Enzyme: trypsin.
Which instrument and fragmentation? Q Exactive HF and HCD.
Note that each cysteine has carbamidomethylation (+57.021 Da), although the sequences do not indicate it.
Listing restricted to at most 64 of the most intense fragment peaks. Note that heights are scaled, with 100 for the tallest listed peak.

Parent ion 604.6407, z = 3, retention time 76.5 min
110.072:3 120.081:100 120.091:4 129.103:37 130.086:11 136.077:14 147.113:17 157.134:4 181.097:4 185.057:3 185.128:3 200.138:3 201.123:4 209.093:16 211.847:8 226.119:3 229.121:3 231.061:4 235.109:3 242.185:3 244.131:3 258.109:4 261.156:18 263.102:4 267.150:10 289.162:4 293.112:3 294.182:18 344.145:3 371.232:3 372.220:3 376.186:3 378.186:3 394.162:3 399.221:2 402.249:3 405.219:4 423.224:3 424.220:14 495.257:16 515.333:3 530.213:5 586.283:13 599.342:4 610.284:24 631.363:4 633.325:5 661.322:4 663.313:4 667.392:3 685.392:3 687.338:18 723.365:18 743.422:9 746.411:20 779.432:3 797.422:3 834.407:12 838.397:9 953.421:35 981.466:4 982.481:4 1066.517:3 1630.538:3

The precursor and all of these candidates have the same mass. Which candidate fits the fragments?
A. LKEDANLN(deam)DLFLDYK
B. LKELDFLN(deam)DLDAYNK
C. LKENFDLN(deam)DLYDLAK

Chosen: B (LKELDFLN(deam)DLDAYNK).

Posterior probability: 0.99
Peak assignments:
mz,ion
147.113,y1
261.156,y2
424.220,y3
495.257,y4
610.284,y5
723.365,y6
838.397,y7
953.421,y8
1066.517,y9
242.185,b2
371.232,b3
599.342,b5
746.411,b6
129.103,y1-H2O
130.086,y1-NH3
244.131,y2-NH3
201.123,internal-LD-CO
229.121,internal-LD
231.061,internal-N(deam)D
235.109,internal-AY
263.102,internal-DF
344.145,internal-LN(deam)D
376.186,internal-LDF
120.081,immonium F
136.077,immonium Y